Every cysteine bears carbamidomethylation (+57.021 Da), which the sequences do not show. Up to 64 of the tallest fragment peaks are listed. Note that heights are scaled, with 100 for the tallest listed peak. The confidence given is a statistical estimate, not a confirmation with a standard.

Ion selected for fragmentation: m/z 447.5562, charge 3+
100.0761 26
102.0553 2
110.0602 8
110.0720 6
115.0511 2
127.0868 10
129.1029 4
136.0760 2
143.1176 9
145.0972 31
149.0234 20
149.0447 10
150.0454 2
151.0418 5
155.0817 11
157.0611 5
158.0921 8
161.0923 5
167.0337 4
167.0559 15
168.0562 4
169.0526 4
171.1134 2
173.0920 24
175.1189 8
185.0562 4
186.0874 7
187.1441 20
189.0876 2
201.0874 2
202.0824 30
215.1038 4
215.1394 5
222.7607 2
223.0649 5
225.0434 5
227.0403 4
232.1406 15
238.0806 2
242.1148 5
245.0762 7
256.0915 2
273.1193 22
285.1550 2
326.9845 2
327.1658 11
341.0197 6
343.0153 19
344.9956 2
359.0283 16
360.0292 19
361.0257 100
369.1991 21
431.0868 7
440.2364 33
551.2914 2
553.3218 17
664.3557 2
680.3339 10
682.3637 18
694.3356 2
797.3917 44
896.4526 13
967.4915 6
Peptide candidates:
1. ATSNAVDELAHGR [99%]
Molecular formula: C54H89N19O21 | Monoisotopic mass: 1339.6480 Da | Mass error: -0.9 ppm | Cleavages seen: 10 of 12 | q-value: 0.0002 | Stretches of unproven order: A1-T2, S3-N4
Assigned peaks: 102.0553 imm(E) | 110.0720 imm(H) | 145.0972 a2 | 155.0817 b2-H2O | 158.0921 y1-NH3 | 173.0920 b2 | 175.1189 y1 | 232.1406 y2 | 242.1148 b3-H2O | 273.1193 internal SNA | 285.1550 internal NAV | 369.1991 y3 | 440.2364 y4 | 553.3218 y5 | 664.3557 y6-H2O | 682.3637 y6 | 797.3917 y7 | 896.4526 y8 | 967.4915 y9

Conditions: Derived from Verticillium dahliae JR2. Sample details: strain: JR2; material: mycelium; medium: potato dextrose medium; time: 5 days growth; extract: GFP-Trap pull-down eluate. enzyme=trypsin. Acquired on Q Exactive HF. Charge deconvolution was applied to those fragments whose charge was readable.